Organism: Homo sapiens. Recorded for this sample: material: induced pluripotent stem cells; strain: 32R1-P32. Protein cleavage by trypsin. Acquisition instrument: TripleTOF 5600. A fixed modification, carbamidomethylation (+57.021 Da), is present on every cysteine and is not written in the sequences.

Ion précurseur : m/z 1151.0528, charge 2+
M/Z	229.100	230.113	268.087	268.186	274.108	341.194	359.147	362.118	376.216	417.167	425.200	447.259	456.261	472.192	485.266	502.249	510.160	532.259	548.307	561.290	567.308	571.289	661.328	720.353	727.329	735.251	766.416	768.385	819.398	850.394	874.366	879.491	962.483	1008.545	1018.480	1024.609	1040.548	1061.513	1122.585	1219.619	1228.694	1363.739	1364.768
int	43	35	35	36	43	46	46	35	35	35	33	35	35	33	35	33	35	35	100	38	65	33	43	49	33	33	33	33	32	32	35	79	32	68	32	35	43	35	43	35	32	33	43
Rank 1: SIASADMDFNQLEAFLTAQTK (confidence 90%)
PTMs: none | Share of listed intensity explained: 22% | Backbone bonds with an ion: 6 of 20 | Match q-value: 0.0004 | Protein: COMM domain-containing protein 1 (COMMD1, Q8N668) | Organism: Homo sapiens
Identified fragments: 548.307 y5+; 879.491 y8+; 1008.545 y9+; 376.216 y3+; 447.259 y4+; 230.113 internal-ASA; 1363.739 y12+